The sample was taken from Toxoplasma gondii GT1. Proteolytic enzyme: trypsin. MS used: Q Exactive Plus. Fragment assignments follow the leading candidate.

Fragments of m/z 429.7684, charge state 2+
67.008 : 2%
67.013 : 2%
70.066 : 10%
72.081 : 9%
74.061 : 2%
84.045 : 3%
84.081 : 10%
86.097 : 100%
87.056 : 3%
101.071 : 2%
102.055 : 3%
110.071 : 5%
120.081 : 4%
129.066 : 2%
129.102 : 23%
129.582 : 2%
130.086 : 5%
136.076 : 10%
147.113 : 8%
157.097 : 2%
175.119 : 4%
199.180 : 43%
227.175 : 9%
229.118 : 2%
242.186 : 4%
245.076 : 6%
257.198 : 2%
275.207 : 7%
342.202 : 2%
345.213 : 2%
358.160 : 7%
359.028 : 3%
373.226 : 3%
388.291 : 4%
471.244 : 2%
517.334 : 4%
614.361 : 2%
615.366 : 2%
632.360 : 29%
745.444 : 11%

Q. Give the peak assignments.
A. 147.113 is y1 +K, 275.207 is y2 +K, 388.291 is y3 +I, 517.334 is y4 +E, 632.360 is y5 +D, 745.444 is y6 +L, 373.226 is y6++, 227.175 is b2 +LL, 342.202 is b3 +D, 471.244 is b4 +E, 129.102 is y1-H2O, 130.086 is y1-NH3, 257.198 is y2-H2O, 199.180 is a2, 229.118 is int LD, 242.186 is int IK, 245.076 is int DE, 358.160 is int LDE, 84.045 is immonium E-H2O, 84.081 is immonium K-NH3, 86.097 is immonium L/I, 102.055 is immonium E

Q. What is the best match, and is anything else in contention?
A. LLDEIKK (0.99)

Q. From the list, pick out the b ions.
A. b2, b3 and b4.